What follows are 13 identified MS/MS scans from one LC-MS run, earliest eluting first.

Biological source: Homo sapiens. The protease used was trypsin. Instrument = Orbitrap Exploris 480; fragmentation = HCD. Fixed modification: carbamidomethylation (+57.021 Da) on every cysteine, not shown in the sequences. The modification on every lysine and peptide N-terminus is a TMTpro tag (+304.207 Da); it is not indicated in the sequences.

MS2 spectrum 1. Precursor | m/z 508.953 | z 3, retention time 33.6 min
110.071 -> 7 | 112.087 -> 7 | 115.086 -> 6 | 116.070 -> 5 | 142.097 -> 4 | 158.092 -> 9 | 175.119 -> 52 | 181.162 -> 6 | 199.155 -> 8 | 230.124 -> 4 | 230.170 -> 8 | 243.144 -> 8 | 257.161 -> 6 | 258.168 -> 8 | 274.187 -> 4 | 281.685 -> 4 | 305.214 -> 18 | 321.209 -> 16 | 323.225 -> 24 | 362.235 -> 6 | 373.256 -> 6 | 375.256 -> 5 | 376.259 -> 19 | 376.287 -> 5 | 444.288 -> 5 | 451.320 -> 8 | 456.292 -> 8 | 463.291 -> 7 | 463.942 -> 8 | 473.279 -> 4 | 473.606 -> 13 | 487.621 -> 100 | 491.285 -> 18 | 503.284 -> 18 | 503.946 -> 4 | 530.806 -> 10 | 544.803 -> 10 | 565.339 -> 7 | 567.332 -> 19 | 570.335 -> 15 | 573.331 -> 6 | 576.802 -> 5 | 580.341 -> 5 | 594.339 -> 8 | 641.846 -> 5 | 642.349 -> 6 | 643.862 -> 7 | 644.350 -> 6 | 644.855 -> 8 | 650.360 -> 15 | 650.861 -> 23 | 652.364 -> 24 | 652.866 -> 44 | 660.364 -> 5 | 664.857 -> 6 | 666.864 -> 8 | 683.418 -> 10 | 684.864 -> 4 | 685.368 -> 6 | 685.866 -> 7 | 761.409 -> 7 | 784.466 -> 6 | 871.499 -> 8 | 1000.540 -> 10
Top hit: RESTLNM(ox)VVR (prob. 90%)
Peak annotations:
112.087 immonium R-NH3
158.092 y1-NH3
175.119 y1
257.161 y2-NH3
274.187 y2
305.214 whole tag
373.256 y3
456.292 y4-CH4SO
487.621 prec-CH4SO+++
503.284 b6++
570.335 y5-CH4SO
573.331 b2-NH3
576.802 b7++
660.364 b3-NH3
666.864 b9-H2O++
683.418 y6-CH4SO
761.409 b4-NH3
784.466 y7-CH4SO
871.499 y8-CH4SO
1000.540 y9-CH4SO

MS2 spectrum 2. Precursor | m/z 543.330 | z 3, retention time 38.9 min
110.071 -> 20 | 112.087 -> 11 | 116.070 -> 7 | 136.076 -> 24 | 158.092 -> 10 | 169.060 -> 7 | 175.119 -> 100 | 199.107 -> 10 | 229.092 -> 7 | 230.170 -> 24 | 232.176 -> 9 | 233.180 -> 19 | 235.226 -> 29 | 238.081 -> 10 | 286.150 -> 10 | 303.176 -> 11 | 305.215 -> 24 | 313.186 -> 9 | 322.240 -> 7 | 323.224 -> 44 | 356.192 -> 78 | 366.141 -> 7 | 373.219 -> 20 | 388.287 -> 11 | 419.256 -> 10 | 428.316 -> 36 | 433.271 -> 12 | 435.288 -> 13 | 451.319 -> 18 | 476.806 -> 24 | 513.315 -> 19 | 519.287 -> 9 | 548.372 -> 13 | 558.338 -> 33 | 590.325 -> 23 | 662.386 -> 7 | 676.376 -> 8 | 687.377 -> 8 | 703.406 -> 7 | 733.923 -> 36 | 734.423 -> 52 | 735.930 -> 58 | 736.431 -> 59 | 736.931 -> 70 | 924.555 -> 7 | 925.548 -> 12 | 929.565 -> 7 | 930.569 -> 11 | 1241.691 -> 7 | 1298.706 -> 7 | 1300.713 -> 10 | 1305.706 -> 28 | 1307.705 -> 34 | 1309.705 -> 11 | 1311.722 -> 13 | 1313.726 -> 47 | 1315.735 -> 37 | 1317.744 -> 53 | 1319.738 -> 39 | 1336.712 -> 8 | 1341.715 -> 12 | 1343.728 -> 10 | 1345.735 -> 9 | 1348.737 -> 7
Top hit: NTKYPIQR (prob. 98%)
Peak annotations:
112.087 immonium R-NH3
136.076 immonium Y
158.092 y1-NH3
175.119 y1
286.150 y2-NH3
303.176 y2
305.215 whole tag
419.256 b1
476.806 b3++
513.315 y4
558.338 b4++
676.376 y5

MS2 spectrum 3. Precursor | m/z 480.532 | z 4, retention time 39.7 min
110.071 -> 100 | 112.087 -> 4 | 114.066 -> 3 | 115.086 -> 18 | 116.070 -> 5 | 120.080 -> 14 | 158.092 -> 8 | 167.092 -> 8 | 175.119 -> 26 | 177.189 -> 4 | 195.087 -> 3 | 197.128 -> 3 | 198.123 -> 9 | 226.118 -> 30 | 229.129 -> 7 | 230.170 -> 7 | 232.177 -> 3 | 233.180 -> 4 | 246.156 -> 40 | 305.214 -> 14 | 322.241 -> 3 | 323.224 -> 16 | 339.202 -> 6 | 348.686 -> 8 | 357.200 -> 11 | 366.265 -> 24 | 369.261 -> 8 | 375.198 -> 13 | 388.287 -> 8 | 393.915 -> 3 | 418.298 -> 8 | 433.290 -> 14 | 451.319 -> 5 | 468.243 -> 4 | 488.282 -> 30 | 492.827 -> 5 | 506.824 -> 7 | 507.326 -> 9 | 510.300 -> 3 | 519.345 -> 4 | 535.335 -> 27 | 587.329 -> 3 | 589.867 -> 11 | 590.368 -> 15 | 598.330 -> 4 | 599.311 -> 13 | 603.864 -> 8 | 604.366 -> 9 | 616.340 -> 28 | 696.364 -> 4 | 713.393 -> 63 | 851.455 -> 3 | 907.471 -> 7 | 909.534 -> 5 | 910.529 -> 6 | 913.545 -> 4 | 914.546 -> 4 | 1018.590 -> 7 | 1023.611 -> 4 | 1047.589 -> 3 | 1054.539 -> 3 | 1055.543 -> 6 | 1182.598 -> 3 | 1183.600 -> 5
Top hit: KQFGHPQIEAR (prob. 99%)
Peak annotations:
110.071 immonium H
112.087 immonium R-NH3
120.080 immonium F
158.092 y1-NH3
167.092 int. GH-CO
175.119 y1
195.087 int. GH
198.123 int. PQ-CO
226.118 int. PQ
229.129 y2-NH3
246.156 y2
305.214 whole tag
339.202 int. PQI
348.686 y6-NH3++
357.200 y6++
369.261 b1++
375.198 y3
433.290 b2++
468.243 int. PQIE
488.282 y4
506.824 b3++
507.326 b3++ M+1
535.335 b4++
598.330 y5-H2O
599.311 y5-NH3
603.864 b5++
604.366 b5++ M+1
616.340 y5
696.364 y6-NH3
713.393 y6
907.471 y8
1054.539 y9
1182.598 y10

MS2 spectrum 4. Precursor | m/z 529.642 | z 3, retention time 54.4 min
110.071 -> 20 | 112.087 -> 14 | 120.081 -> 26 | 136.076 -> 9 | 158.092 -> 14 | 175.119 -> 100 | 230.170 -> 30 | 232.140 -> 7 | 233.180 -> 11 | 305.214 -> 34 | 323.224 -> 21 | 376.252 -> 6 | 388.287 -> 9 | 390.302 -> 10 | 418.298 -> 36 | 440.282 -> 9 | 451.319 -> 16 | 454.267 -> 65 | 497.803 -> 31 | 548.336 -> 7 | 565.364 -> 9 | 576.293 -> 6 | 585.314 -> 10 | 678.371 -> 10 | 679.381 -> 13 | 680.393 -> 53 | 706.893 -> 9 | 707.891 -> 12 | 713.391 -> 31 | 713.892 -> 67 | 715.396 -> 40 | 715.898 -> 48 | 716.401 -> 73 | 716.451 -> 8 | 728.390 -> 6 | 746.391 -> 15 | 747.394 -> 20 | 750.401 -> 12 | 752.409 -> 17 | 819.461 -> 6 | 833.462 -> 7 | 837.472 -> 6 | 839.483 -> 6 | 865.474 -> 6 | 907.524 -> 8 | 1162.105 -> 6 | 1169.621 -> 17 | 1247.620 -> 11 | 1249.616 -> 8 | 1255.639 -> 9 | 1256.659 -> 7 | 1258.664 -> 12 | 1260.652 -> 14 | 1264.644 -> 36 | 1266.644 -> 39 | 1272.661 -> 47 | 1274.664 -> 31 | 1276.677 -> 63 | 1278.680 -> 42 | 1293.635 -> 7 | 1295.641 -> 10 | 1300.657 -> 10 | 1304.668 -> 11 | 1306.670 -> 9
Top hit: LFDANKDR (prob. 95%)
Peak annotations:
112.087 immonium R-NH3
120.081 immonium F
158.092 y1-NH3
175.119 y1
305.214 whole tag
390.302 a1
418.298 b1
454.267 y5++
565.364 b2
585.314 y7++
680.393 b3
819.461 y4-NH3
837.472 a5
865.474 b5
907.524 y5
1169.621 y7

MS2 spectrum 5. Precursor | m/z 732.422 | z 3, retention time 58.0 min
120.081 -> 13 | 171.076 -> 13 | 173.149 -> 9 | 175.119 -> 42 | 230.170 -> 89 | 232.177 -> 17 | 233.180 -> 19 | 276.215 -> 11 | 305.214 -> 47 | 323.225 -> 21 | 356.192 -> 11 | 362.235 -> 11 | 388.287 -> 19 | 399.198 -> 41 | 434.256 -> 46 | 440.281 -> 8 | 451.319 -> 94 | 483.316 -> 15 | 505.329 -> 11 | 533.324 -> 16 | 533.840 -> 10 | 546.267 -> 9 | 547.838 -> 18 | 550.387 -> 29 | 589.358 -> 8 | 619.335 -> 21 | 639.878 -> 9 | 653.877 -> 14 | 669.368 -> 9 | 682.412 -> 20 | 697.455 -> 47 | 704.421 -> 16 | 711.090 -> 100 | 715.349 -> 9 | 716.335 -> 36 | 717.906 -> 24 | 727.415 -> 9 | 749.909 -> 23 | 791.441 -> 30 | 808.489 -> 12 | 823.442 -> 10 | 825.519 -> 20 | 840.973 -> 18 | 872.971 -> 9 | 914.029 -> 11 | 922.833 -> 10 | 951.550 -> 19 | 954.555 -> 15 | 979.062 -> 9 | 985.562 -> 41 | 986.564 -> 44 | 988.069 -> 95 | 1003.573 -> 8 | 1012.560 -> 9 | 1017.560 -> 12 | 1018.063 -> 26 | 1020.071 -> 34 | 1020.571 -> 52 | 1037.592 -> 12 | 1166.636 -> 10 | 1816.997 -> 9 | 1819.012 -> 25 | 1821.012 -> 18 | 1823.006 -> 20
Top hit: EVKEM(ox)EQFVK (prob. 99%)
Peak annotations:
120.081 immonium F
305.214 whole tag
434.256 b1
451.319 y1
483.316 b3++
505.329 a2
533.324 b2
547.838 b4++
550.387 y2
697.455 y3
711.090 prec-CH4SO+++
749.909 b7++
808.489 y4-NH3
823.442 b8++
825.519 y4
872.971 b9++
954.555 y5
1037.592 y6-CH4SO
1166.636 y7-CH4SO

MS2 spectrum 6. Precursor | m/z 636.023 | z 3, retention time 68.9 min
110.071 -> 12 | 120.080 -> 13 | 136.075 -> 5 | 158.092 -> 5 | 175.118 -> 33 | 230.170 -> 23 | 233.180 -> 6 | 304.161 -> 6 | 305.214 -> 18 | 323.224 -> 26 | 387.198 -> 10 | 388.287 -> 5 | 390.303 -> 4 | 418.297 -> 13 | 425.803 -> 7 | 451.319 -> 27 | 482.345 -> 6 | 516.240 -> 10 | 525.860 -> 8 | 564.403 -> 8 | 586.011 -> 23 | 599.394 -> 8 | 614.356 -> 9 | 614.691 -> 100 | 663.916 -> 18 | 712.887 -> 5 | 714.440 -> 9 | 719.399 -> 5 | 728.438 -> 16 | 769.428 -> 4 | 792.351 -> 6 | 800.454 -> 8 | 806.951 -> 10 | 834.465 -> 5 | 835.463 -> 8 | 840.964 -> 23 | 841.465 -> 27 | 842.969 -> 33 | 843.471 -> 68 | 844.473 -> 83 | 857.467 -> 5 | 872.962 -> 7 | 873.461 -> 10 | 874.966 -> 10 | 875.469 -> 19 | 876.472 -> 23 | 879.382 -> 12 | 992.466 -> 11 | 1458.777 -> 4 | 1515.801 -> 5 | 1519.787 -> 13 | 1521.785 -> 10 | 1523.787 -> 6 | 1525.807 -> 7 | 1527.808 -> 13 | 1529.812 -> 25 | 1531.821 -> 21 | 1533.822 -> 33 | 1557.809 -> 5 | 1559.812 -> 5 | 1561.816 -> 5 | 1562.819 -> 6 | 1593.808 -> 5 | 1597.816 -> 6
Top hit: LKLSFEEM(ox)ER (prob. 90%)
Peak annotations:
120.080 immonium F
158.092 y1-NH3
175.118 y1
304.161 y2
305.214 whole tag
387.198 y3-CH4SO
390.303 a1
418.297 b1
425.803 b2++
482.345 b3++
516.240 y4-CH4SO
525.860 b4++
599.394 b5++
614.691 prec-CH4SO+++
663.916 b6++
728.438 b7++
792.351 y6-CH4SO
857.467 b9-H2O++
879.382 y7-CH4SO
992.466 y8-CH4SO

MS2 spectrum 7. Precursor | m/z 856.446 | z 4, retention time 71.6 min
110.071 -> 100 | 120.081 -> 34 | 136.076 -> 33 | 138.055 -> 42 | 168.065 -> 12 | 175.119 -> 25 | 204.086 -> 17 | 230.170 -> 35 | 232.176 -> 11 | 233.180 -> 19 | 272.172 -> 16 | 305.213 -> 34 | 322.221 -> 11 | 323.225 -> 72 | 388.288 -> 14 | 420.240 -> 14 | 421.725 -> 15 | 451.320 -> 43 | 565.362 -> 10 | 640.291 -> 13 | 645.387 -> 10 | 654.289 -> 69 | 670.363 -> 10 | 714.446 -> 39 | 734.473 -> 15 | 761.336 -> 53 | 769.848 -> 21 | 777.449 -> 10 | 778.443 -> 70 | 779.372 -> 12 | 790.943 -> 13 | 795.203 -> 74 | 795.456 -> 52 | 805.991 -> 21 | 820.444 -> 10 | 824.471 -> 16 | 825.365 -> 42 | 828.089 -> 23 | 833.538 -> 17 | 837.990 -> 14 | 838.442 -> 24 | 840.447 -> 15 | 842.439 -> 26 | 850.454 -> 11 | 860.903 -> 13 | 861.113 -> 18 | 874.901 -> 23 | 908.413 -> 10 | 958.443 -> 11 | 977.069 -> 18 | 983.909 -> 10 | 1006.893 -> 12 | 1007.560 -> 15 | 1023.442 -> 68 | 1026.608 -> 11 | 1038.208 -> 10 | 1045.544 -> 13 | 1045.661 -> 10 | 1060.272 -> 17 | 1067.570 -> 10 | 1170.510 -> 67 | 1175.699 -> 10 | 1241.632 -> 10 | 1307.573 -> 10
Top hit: DTEEEDFHVDQVTTVKVPM(ox)M(ox)K (prob. 99%)
Peak annotations:
110.071 immonium H
120.081 immonium F
305.213 whole tag
420.240 b1
421.725 y4++
451.320 y1
654.289 b8++
734.473 int. TTVK
761.336 b10++
778.443 y4-CH4SO
779.372 b4
805.991 y9-CH4SO++
825.365 b11++
828.089 b16+++
837.990 y9++
840.447 prec-CH4SO++++
842.439 y4
861.113 b17+++
874.901 b12++
908.413 b5
1023.442 b6
1170.510 b7
1241.632 b16++
1307.573 b8

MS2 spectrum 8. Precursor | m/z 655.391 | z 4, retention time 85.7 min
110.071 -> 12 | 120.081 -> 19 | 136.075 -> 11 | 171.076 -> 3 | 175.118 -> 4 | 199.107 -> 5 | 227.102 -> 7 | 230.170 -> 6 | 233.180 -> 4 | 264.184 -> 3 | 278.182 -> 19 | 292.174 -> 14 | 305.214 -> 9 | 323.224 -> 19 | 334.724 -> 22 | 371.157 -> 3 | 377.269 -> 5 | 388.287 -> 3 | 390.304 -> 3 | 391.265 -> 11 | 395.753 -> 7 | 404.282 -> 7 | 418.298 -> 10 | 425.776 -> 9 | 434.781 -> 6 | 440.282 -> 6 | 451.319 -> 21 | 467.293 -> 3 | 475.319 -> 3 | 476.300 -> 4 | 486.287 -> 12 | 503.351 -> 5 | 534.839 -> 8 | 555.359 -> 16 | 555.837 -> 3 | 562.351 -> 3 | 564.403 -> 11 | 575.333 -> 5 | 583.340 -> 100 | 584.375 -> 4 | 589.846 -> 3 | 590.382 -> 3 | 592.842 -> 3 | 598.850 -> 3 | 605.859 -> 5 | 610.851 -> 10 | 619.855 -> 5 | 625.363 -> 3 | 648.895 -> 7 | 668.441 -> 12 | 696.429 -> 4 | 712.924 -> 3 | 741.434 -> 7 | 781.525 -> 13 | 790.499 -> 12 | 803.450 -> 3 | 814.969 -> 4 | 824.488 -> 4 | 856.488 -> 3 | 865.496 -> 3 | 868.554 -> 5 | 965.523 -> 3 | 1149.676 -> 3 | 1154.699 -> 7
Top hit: M(ox)KALVEQGFTVPEIK (prob. 99%)
Peak annotations:
120.081 immonium F
305.214 whole tag
395.753 y4++
451.319 y1
534.839 b4++
564.403 y2
584.375 b5++
648.895 b6++
712.924 b7++
741.434 b8++
790.499 y4
814.969 b9++
856.488 b10-H2O++
865.496 b10++

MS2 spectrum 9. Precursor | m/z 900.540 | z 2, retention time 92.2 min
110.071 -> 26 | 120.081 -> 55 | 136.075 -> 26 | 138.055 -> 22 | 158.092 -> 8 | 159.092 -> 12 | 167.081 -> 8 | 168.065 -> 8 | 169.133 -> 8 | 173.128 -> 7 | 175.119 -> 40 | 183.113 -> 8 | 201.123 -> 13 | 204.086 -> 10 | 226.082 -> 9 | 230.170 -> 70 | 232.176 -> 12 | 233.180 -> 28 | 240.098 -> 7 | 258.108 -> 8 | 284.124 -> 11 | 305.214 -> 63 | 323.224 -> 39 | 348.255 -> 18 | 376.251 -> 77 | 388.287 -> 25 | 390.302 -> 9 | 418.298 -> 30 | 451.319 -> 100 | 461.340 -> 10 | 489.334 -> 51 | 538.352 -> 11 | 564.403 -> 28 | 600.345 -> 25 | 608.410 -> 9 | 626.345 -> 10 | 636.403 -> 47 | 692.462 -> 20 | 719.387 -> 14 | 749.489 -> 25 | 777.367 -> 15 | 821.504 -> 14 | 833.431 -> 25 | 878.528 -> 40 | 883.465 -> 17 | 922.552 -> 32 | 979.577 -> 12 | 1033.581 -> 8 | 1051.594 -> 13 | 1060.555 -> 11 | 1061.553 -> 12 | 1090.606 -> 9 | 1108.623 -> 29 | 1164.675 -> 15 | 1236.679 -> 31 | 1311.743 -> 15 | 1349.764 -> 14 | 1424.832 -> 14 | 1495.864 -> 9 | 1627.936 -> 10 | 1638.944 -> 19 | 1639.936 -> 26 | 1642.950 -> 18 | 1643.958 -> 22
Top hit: ALFLETEQLK (prob. 99%)
Peak annotations:
120.081 immonium F
240.098 int. EQ-H2O
258.108 int. EQ
305.214 whole tag
348.255 a1
376.251 b1
451.319 y1
461.340 a2
489.334 b2
564.403 y2
608.410 a3
636.403 b3
692.462 y3
749.489 b4
821.504 y4
878.528 b5
922.552 y5
979.577 b6
1033.581 y6-H2O
1051.594 y6
1090.606 b7-H2O
1108.623 b7
1164.675 y7
1236.679 b8
1311.743 y8
1349.764 b9
1424.832 y9

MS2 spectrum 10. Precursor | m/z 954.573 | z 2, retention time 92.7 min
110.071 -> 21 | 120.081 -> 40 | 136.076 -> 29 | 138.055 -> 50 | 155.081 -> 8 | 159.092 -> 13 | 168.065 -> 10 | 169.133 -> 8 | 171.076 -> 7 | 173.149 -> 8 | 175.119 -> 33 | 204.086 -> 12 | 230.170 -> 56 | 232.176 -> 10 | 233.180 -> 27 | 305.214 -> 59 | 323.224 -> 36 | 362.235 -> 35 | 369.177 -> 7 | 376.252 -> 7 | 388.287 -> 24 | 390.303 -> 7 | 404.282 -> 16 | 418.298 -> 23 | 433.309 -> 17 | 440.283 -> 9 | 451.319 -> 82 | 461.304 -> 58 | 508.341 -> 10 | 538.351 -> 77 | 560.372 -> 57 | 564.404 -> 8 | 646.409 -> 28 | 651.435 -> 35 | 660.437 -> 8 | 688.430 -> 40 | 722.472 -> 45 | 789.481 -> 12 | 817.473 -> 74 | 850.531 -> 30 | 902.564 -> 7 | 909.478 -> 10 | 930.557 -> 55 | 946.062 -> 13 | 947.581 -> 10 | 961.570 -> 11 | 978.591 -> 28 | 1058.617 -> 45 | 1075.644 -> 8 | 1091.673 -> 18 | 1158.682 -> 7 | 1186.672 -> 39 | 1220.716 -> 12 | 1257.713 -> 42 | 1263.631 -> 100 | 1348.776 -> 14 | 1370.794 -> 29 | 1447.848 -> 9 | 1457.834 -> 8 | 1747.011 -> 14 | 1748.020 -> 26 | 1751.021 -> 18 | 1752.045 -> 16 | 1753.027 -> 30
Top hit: GVVQELQQAISK (prob. 99%)
Peak annotations:
305.214 whole tag
362.235 b1
433.309 a2
451.319 y1
461.304 b2
538.351 y2
560.372 b3
651.435 y3
660.437 a4
688.430 b4
722.472 y4
789.481 a5
817.473 b5
850.531 y5
902.564 a6
930.557 b6
946.062 prec-NH3++
961.570 y6-NH3
978.591 y6
1058.617 b7
1091.673 y7
1158.682 a8
1186.672 b8
1220.716 y8
1257.713 b9
1348.776 y9
1370.794 b10
1447.848 y10
1457.834 b11

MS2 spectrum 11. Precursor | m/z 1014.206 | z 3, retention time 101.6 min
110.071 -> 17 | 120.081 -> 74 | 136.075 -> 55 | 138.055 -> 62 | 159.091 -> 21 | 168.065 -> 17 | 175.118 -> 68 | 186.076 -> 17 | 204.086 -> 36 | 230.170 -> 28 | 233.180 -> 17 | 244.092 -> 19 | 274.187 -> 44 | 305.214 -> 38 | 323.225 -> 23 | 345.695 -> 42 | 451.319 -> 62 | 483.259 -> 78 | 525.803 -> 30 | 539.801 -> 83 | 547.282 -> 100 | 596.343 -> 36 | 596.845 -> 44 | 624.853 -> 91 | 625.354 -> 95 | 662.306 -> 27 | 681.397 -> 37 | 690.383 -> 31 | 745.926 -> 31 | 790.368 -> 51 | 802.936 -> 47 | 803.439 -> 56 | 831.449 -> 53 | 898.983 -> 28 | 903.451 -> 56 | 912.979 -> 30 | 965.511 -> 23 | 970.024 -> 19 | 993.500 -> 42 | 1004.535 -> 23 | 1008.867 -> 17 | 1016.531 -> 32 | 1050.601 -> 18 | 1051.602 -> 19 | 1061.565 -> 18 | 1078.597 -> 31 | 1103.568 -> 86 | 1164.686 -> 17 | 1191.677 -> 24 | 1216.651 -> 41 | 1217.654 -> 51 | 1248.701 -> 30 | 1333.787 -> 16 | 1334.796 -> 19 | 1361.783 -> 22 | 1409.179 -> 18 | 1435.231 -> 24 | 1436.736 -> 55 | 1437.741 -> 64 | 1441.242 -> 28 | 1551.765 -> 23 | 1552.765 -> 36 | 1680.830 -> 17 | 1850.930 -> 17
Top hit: RNDFQLIGIQDGYLSLLQDSGEVR (prob. 99%)
Peak annotations:
120.081 immonium F
136.075 immonium Y
175.118 y1
244.092 int. QD
274.187 y2
305.214 whole tag
345.695 b3++
483.259 b5++
539.801 b6++
547.282 y5
596.343 b7++
596.845 b7++ M+1
624.853 b8++
625.354 b8++ M+1
662.306 y6
681.397 b9++
690.383 b3
790.368 y7
802.936 b11++
803.439 b11++ M+1
831.449 b12++
903.451 y8
912.979 b13++
965.511 b5
1016.531 y9
1050.601 a6
1051.602 a6 M+1
1061.565 b6-NH3
1078.597 b6
1103.568 y10
1191.677 b7
1216.651 y11
1217.654 y11 M+1
1248.701 b8
1333.787 a9
1334.796 a9 M+1
1361.783 b9
1436.736 y13
1437.741 y13 M+1
1551.765 y14
1552.765 y14 M+1

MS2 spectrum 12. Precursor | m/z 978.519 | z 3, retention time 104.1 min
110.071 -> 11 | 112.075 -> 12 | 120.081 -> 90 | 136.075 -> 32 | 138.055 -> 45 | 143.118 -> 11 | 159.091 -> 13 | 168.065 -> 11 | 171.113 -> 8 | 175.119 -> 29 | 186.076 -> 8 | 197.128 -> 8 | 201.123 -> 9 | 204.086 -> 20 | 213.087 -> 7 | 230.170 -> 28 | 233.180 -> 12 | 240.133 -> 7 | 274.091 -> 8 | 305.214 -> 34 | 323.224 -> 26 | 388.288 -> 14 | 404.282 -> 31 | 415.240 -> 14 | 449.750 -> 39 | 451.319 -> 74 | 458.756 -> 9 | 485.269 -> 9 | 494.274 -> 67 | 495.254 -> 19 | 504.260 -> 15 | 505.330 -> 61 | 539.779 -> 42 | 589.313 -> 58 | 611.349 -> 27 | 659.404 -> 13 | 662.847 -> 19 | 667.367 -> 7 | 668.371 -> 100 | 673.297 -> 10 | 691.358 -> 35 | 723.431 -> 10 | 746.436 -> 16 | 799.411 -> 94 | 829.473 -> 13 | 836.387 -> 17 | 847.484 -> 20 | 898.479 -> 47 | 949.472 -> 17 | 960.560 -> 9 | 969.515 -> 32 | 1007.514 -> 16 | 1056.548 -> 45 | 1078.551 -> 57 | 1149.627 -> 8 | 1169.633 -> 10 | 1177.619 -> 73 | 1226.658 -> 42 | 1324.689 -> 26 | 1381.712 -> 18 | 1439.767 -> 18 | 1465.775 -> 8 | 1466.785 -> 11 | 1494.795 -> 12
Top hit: VTPGSTCAVFGLGGVGLSAVMGCK (prob. 99%)
Peak annotations:
120.081 immonium F
143.118 int. AV-CO
171.113 int. AV
201.123 int. LS
305.214 whole tag
404.282 b1
451.319 y1
505.330 b2
611.349 y2
659.404 b4
668.371 y3
746.436 b5
799.411 y4
829.473 b6-H2O
847.484 b6
898.479 y5
969.515 y6
1007.514 b7
1056.548 y7
1078.551 b8
1149.627 a9
1169.633 y8
1177.619 b9
1226.658 y9
1324.689 b10
1381.712 b11
1439.767 y12
1494.795 b12

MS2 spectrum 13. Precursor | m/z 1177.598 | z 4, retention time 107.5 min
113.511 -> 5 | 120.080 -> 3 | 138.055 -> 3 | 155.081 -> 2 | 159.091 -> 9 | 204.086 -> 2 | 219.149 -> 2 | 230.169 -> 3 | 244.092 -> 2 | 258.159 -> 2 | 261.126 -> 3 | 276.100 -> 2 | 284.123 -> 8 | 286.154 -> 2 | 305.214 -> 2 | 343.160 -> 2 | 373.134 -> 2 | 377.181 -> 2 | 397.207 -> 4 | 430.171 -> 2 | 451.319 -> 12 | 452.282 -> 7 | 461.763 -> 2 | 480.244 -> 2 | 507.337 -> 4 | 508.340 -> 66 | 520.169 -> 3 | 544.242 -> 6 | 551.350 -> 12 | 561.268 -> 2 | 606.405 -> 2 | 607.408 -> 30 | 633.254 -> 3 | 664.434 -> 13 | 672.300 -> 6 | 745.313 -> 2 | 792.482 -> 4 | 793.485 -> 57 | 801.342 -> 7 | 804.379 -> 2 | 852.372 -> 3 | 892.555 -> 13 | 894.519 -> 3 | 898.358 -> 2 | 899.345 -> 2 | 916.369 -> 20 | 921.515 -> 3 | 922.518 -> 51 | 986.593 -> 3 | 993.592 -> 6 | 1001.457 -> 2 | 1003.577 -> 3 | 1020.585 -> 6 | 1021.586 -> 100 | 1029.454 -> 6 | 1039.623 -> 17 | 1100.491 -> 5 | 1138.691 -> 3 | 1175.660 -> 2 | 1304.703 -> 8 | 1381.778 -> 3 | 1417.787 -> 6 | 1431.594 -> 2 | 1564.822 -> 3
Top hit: FVIEEVPGELM(ox)QEDLATDDVM(ox)LLDTWDQVFVWVGK (prob. 98%)
Peak annotations:
120.080 immonium F
155.081 int. PG
159.091 immonium W
244.092 int. DQ
258.159 int. VW-CO
261.126 int. LM(ox)
276.100 int. M(ox)Q
284.123 int. PGE
286.154 int. VW
305.214 whole tag
343.160 int. DQV
373.134 int. QED
397.207 int. PGEL
430.171 int. WDQ
451.319 y1
452.282 b1
508.340 y2
520.169 int. M(ox)QED
544.242 int. PGELM(ox)
551.350 b2
607.408 y3
664.434 b3
672.300 int. PGELM(ox)Q
892.555 y5
894.519 a5
922.518 b5
993.592 a6
1003.577 b6-H2O
1021.586 b6
1039.623 y6
1138.691 y7
1175.660 b8
1304.703 b9
1381.778 y9
1417.787 b10
1564.822 b11